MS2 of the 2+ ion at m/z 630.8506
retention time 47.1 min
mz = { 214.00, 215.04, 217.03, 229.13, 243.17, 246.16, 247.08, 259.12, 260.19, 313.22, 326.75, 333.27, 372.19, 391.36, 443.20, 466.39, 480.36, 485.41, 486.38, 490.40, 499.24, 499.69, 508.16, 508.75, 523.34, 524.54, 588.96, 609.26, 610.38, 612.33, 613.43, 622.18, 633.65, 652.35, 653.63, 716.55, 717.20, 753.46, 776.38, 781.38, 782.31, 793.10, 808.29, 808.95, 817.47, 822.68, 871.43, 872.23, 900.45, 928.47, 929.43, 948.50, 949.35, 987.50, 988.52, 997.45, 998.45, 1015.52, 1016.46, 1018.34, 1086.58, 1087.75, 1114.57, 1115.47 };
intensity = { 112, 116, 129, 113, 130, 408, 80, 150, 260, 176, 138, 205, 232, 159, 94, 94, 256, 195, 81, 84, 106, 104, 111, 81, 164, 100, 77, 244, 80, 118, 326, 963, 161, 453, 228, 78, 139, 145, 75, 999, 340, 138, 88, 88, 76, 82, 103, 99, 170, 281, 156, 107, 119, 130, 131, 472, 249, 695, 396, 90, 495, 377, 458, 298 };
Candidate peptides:
1. RGVPLEEFSVK 99%
Modifications: none
Molecular formula: C57H93N15O17
Calculated mass: 1259.6874 Da
Bonds covered: 8 of 10
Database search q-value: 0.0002
Cleavage: one end was not made by the enzyme
Fragment matches: {"y2": 246.16, "y3": 333.27, "y4": 480.36, "y5": 609.26, "y8": 948.50, "b2": 214.00, "b3": 313.22, "b5": 523.34, "b6": 652.35, "b7": 781.38, "b7++": 391.36, "b8": 928.47, "b9": 1015.52, "b10": 1114.57, "y2-NH3": 229.13, "b9-H2O": 997.45, "a7": 753.46, "a8": 900.45, "a9": 987.50, "precursor-H2O++": 622.18, "y5 iso1": 610.38, "b7 iso1": 782.31, "b8 iso1": 929.43, "b9 iso1": 1016.46, "b10 iso1": 1115.47}

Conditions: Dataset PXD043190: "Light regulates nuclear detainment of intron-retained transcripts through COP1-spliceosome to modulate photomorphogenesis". Sample source (organism): Arabidopsis thaliana. The enzyme used for digestion was trypsin. Instrument: Orbitrap Fusion (fragmentation by HCD). Low-resolution MS/MS; allow 0.5 m/z on fragment masses.